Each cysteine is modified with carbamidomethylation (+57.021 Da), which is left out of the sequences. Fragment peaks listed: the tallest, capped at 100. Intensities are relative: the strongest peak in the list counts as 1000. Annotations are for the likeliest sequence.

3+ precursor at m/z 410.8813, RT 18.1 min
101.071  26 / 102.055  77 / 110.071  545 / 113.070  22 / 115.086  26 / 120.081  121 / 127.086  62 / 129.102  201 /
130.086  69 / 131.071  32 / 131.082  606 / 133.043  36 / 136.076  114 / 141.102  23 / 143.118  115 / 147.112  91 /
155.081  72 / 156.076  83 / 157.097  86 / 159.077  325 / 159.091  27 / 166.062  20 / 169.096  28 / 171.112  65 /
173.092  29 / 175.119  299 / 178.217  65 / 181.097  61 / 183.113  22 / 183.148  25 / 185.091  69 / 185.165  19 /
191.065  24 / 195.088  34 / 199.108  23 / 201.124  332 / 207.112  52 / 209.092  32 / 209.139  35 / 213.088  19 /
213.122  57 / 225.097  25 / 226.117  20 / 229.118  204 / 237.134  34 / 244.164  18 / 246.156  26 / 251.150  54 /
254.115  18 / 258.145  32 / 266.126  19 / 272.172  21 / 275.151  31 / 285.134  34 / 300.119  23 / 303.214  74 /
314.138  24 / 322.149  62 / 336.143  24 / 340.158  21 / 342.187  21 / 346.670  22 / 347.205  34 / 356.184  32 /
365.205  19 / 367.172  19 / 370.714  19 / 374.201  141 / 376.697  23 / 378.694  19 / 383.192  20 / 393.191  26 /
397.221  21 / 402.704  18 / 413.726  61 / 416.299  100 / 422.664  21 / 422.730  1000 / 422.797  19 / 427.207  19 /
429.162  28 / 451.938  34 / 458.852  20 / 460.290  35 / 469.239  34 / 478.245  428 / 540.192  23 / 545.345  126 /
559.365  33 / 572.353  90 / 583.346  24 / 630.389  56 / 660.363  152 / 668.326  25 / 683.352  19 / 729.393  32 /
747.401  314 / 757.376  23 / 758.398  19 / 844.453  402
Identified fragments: 175.12 -> y1; 303.21 -> y2; 416.30 -> y3; 545.35 -> y4; 660.36 -> y5; 747.40 -> y6; 374.20 -> y6^2; 844.45 -> y7; 422.73 -> y7^2; 159.08 -> b2; 258.15 -> b3; 729.39 -> y6-H2O; 413.73 -> y7-H2O^2; 478.25 -> y8-H2O^2; 131.08 -> a2; 143.12 -> int. AV-CO; 157.10 -> int. PS-CO; 171.11 -> int. AV; 185.09 -> int. PS; 201.12 -> int. VE-CO; 229.12 -> int. VE; 300.12 -> int. PSD; 314.14 -> int. EPS; 429.16 -> int. EPSD; 102.06 -> immonium E
Hits: {"SAVEPSDEIKR": "99%"}
PTMs: none
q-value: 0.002
Measured neutral mass: 1229.622 Da
Peptide ends: one end was not made by the enzyme

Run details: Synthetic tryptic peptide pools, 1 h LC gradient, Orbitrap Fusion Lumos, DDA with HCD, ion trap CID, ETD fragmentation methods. Recorded for this sample: run type: standard; material: synthetic tryptic peptide pool. Dissociation method: HCD. Sample: chemically synthesised peptides.